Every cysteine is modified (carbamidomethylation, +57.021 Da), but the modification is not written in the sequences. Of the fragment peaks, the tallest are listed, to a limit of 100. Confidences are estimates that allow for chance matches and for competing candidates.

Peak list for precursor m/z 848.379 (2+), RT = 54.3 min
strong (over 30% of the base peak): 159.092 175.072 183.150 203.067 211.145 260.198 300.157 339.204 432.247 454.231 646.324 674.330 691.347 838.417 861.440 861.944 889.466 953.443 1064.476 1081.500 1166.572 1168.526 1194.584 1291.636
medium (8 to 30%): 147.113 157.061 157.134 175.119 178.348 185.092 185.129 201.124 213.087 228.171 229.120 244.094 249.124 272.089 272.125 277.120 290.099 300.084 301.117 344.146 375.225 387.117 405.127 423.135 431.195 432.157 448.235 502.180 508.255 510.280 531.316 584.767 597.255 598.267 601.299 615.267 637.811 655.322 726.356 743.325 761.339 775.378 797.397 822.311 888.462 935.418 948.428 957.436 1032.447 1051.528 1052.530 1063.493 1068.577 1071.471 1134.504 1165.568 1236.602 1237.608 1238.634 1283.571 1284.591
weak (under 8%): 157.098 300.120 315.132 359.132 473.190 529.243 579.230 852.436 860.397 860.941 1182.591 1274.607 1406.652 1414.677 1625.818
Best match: SDSDPLQDFCVGDLK
Confidence: 0.99
Also possible: none in contention
Elemental formula: C71H110N18O28S; Calculated mass: 1694.7458 Da; Bond coverage: 13 of 14; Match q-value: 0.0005; Cleavage: one end was not made by the enzyme; Residues whose order the peaks leave open: S1-D2
Assignments: 953.443 -> y8+, 203.067 -> b2+, 1081.500 -> y9+, 1291.636 -> y11+, 183.150 -> int. PL-CO, 432.247 -> y4+, 260.198 -> y2+, 838.417 -> y7+, 1064.476 -> y9-NH3+, 646.324 -> y11++, 211.145 -> int. PL, 1194.584 -> y10+, 691.347 -> y6+, 454.231 -> int. DPLQ, 339.204 -> int. PLQ, 175.072 -> a2+, 531.316 -> y5+, 405.127 -> b4+, 387.117 -> b4-H2O+, 147.113 -> y1+, 244.094 -> int. QD, 615.267 -> b6+, 272.089 -> b3-H2O+, 201.124 -> int. DL-CO, 375.225 -> y3+, 290.099 -> b3+, 423.135 -> int. DFC, 502.180 -> b5+, 272.125 -> int. VGD, 229.120 -> int. DL, 1063.493 -> y9-H2O+, 743.325 -> b7+, 432.157 -> int. CVGD, 637.811 -> y11-NH3++, 601.299 -> int. PLQDF, 597.255 -> b6-H2O+, 185.092 -> int. DP-CO, 213.087 -> int. DP, 1274.607 -> y11-NH3+, 157.098 -> int. VG, 300.120 -> int. SDP

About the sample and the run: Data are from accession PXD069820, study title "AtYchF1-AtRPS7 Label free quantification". The biological material was derived from Arabidopsis thaliana. Label-free proteomics of Arabidopsis seedlings overexpressing AtYchF1 or AtRPS7 in their respective knockdown mutant backgrounds. Lines expressing interaction-deficient mutant forms are included to assess the functional significance of the YchF1–RPS7 interaction, with Columbia wild type as a control. Conditions of this sample: material: whole seedlings; time: 11 days old. The proteins underwent trypsin digestion. Precursors were fragmented using HCD; instrument: Orbitrap Fusion Lumos.